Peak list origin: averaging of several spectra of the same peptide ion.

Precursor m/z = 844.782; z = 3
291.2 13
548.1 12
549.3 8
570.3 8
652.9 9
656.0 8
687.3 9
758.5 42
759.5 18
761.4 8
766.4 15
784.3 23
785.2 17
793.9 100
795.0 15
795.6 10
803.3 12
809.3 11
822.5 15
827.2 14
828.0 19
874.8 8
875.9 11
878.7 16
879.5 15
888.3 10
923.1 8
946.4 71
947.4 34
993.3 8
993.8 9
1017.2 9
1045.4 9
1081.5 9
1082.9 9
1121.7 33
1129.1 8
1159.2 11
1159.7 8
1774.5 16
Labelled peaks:
291.2 → y3
548.1 → y6
758.5 → y8
946.4 → y10
1045.4 → y11
1159.7 → y12
761.4 → y15++
874.8 → y17++
1017.2 → y20++
1081.5 → y21++
570.3 → b6
784.3 → b8
687.3 → b13++
793.9 → b15++
888.3 → b17++
1121.7 → b22++
766.4 → b8-H2O
809.3 → y16-NH3++ or y16-H2O++
993.3 → b19++ or b10-H2O
759.5 → y8 isotope
947.4 → y10 isotope
Possible peptides:
- AAVEQATINLQYANVTSPITGVSGK: 90%
Mods: none
Formula: C110H182N30O38
Calculated mass: 2531.3231 Da
Matched intensity: 66%
Taxon: Escherichia coli
Residues the ladder does not order: A1-E4, T7-I8, N9-L10, Q11-A13, T16-S17, P18-I19, T20-V22, S23-K25

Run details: The sample is from Escherichia coli. Peptides were fragmented with CID. The fragment scans are low resolution (about ±0.5 m/z).